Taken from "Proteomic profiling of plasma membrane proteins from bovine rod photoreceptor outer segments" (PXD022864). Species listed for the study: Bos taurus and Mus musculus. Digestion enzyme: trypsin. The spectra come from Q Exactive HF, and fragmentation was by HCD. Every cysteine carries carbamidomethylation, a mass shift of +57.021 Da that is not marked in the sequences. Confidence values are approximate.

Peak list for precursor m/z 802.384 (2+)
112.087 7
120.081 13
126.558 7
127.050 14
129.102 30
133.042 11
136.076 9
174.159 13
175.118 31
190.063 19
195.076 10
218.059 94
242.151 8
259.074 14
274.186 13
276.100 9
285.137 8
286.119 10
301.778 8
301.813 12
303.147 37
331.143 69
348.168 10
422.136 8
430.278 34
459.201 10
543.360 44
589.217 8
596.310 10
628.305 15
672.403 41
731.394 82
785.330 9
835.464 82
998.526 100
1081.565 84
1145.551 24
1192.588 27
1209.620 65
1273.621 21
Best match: CGIQM(ox)YYELGVVR
ID confidence: confident, 99%
Matched intensity: 72%
Labelled peaks: y8 = 998.526; b2 = 218.059; y9-CH4SO = 1081.565; y7 = 835.464; b3 = 331.143; y10-CH4SO = 1209.620; y5 = 543.360; y6 = 672.403; a3 = 303.147; y4 = 430.278; y1 = 175.118; y10 = 1273.621; a2 = 190.063; y10-H2O++ = 628.305; y2 = 274.186; a1 = 133.042; b4 = 459.201; int QM(ox) = 276.100; immonium Y = 136.076; int IQ = 242.151; immonium R-NH3 = 112.087